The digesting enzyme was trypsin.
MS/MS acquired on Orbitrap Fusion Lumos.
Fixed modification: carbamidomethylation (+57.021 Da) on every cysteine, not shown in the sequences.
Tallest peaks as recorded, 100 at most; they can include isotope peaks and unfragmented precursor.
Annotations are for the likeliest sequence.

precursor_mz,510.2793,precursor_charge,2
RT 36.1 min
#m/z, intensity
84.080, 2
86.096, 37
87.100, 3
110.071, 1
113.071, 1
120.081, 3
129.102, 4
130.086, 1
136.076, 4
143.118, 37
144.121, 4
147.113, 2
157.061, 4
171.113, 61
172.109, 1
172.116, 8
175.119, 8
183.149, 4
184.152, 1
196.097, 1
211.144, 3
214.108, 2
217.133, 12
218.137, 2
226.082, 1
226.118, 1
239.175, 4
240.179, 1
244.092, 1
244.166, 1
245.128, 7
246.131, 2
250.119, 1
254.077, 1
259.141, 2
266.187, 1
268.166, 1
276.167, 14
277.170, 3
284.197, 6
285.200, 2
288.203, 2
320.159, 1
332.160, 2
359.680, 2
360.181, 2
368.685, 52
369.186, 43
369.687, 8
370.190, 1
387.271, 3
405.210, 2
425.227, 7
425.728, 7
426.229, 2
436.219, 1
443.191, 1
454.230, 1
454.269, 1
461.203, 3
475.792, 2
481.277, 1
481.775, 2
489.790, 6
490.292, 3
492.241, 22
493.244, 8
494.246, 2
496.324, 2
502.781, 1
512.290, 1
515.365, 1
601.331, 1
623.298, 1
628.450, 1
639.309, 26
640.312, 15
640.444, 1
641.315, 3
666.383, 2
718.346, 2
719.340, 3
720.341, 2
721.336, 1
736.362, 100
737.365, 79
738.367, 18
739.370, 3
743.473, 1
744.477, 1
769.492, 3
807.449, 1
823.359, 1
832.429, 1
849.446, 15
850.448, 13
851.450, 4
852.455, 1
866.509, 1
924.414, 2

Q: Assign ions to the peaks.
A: Imm-L/I 86.096; Imm-L/I isotope 87.100; Imm-F 120.081; a2 143.118; a2 isotope 144.121; b2 171.113; b2 isotope 172.116; y1 175.119; LP-CO internal 183.149; LP-CO internal isotope 184.152; LP internal 211.144; PF-CO internal 217.133; PF-CO internal isotope 218.137; PF internal 245.128; PF internal isotope 246.131; y2-NH3 259.141; b3-H2O 266.187; y2 276.167; y2 isotope 277.170; b3 284.197; b3 isotope 285.200; y5++ 320.159; PFS internal 332.160; y6-H2O++ 359.680; y6++ 368.685; y6++ isotope 369.186; y6++ 2nd isotope 369.687; y6++ 3rd isotope 370.190; y3 405.210; y7++ 425.227; y7++ isotope 425.728; y7++ 2nd isotope 426.229; PFSE internal 461.203; y4 492.241; y4 isotope 493.244; y4 2nd isotope 494.246; y5 639.309; y5 isotope 640.312; y5 2nd isotope 641.315; y6-H2O 718.346; y6-NH3 719.340; y6-NH3 isotope 720.341; y6 736.362; y6 isotope 737.365; y6 2nd isotope 738.367; y6 3rd isotope 739.370; y7 849.446; y7 isotope 850.448; y7 2nd isotope 851.450; y7 3rd isotope 852.455

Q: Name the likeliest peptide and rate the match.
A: AVLPFSETR (0.99)

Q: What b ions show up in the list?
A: b2 and b3.

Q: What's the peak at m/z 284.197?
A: m/z 284.197 is labelled b3, which refers to the first 3 residues (AVL), charge 1+.

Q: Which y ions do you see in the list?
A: y1, y2, y3, y4, y5, y6 and y7.